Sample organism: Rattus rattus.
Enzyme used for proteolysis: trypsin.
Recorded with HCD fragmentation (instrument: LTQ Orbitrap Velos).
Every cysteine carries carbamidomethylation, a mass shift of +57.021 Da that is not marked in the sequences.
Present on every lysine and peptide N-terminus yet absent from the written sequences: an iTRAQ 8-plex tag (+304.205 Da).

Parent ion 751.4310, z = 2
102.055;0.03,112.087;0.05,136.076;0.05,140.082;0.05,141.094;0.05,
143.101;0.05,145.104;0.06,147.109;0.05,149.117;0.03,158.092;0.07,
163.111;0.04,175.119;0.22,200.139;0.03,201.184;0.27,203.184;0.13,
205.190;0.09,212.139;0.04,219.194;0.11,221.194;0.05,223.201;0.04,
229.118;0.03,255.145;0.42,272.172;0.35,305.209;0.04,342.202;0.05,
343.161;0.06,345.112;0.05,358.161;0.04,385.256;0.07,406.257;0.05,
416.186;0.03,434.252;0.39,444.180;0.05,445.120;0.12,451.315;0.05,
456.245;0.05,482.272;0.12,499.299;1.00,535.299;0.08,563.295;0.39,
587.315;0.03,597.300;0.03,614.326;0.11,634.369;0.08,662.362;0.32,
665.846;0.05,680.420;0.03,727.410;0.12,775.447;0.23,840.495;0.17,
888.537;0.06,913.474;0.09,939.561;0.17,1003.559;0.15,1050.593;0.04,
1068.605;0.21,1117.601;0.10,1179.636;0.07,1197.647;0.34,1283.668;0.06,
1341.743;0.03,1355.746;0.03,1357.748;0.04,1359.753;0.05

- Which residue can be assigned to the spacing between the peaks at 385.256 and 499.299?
  Between the peaks lies a gap of 114.043, matching asparagine (N), for which the residue mass is 114.043.

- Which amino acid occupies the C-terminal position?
  Arginine (R)

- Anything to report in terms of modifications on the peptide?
  Modifications to report: none.

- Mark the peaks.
  102.06 (immonium E); 112.09 (immonium R-NH3); 158.09 (y1-NH3); 175.12 (y1); 229.12 (internal-EV); 255.15 (y2-NH3); 272.17 (y2); 305.21 (intact tag); 342.20 (internal-EVL); 343.16 (internal-LDN); 385.26 (y3); 406.26 (a1); 434.25 (b1); 456.25 (internal-LLDN); 482.27 (y4-NH3); 499.30 (y4); 535.30 (a2); 563.30 (b2); 597.30 (y5-NH3); 614.33 (y5); 634.37 (a3); 662.36 (b3); 727.41 (y6); 775.45 (b4); 840.50 (y7); 888.54 (b5); 939.56 (y8); 1003.56 (b6); 1050.59 (y9-H2O); 1068.61 (y9); 1117.60 (b7)

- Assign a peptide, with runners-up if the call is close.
  * EEVLLDNIPR (confidence 0.99)

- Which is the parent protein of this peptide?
  WASH complex subunit 5 (Washc5, A0A8I6AFP0, Rattus norvegicus), residues 352 to 361; it is shared, with other genes numbering 1.

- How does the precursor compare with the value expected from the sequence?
  The deviation from the calculated m/z of 751.4300 is +1.3 ppm.

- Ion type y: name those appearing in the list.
  y1, y2, y3, y4, y5, y6, y7, y8 and y9.

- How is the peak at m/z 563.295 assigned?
  The peak at m/z 563.295 is the ion b2, which here means the first 2 residues (EE), charge 1+.